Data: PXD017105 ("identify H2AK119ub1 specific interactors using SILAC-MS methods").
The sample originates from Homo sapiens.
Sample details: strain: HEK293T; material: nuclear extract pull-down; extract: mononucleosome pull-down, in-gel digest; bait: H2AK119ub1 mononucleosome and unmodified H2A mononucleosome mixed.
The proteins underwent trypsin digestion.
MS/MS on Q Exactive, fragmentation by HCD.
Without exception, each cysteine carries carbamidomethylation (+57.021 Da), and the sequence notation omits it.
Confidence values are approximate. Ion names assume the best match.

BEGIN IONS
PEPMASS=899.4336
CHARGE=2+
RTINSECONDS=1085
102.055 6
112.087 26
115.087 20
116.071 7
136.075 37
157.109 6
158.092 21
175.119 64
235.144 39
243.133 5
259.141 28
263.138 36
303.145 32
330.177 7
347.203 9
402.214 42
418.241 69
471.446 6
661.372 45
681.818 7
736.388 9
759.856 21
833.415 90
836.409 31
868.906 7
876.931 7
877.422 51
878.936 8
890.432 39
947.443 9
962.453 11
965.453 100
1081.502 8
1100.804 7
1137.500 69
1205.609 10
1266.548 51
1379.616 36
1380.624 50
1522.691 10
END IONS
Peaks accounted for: 175.119 (y1 +R) | 347.203 (y3 +AT) | 418.241 (y4 +A) | 836.409 (y8) | 965.453 (y9 +E) | 1137.500 (y11 +GD) | 1266.548 (y12 +E) | 1379.616 (y13 +I) | 263.138 (b2 +VY) | 661.372 (b5 +RIE) | 833.415 (b7 +GD) | 962.453 (b8 +E) | 1380.624 (b12) | 1522.691 (b14 +AA) | 157.109 (y1-H2O) | 158.092 (y1-NH3) | 259.141 (y2-NH3) | 330.177 (y3-NH3) | 947.443 (y9-H2O) | 759.856 (y14-NH3++) | 402.214 (b3-NH3) | 681.818 (b12-H2O++) | 235.144 (a2) | 890.432 (parent-H2O++) | 243.133 (IE internal) | 102.055 (immonium E) | 112.087 (immonium R-NH3) | 136.075 (immonium Y)
Top hit: VYRIEGDETSTEAATR 0.99
Mods: none; Elemental formula: C74H120N22O30; Error: -0.8 ppm; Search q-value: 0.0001; Species: Homo sapiens; Neutral mass: 1796.853 Da